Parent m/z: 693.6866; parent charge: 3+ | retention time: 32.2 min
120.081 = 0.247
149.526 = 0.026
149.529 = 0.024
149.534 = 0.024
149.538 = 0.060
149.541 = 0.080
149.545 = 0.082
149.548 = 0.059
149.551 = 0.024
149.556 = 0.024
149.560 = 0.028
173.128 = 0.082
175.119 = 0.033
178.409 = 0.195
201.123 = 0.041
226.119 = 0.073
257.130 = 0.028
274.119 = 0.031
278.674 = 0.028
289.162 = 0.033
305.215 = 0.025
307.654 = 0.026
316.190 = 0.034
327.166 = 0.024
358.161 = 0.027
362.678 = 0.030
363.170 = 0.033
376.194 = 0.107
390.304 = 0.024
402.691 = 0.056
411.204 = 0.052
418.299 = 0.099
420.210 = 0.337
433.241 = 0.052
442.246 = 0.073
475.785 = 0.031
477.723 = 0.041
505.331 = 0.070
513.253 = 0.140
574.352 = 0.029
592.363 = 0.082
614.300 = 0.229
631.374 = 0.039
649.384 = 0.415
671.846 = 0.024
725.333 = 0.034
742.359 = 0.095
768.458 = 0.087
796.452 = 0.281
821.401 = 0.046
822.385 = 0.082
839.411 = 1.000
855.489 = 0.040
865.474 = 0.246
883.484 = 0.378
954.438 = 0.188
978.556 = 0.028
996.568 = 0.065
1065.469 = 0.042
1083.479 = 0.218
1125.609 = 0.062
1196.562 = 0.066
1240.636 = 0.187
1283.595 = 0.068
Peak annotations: imm F (120.081), SL-CO internal (173.128), y1 (175.119), SL internal (201.123), PQ internal (226.119), y4(2+) (257.130), y2 (289.162), whole tag (305.215), y5(2+) (307.654), PQT internal (327.166), LED internal (358.161), y6-H2O(2+) (362.678), y6-NH3(2+) (363.170), y3 (376.194), a1 (390.304), y7-H2O(2+) (411.204), b1 (418.299), y7(2+) (420.210), y8(2+) (477.723), b2 (505.331), y4 (513.253), b3-H2O (574.352), b3 (592.363), y5 (614.300), b4-H2O (631.374), b4 (649.384), y6-NH3 (725.333), y6 (742.359), a5 (768.458), b5 (796.452), y7-H2O (821.401), y7-NH3 (822.385), y7 (839.411), a6 (855.489), b6-H2O (865.474), b6 (883.484), y8 (954.438), b7-H2O (978.556), b7 (996.568), y9-H2O (1065.469), y9 (1083.479), b8 (1125.609), y10 (1196.562), b9 (1240.636), y11 (1283.595)
Proposed peptide: (+304.21)-LSSGFSLEDPQTHSNR
Conf.: near certain, 99%
Modified residues: a TMTpro tag on the N-terminus; Elemental formula: C82[13C]7H140N24[15N]2O31; Calculated monoisotopic mass: 2078.0353 Da; Precursor mass error: +1.3 ppm; Bonds covered: 15 of 15; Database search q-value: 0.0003; From protein: Heat shock protein HSP 90-beta (HSP90AB1, P08238); Residues the ladder does not order: none

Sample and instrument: Organism of origin: Homo sapiens. Experimental condition: strain: HCT116; material: cell lysate; extract: soluble fraction after 48-58 °C heat gradient; multiplexed treatments: water control, O-acetyl-ADP-ribose, ADP-ribose, nicotinamide, NAD, AMP (1 mM each). Enzyme used for proteolysis: trypsin. The fragmentation method was HCD, and the measurements were made on Orbitrap Fusion Lumos.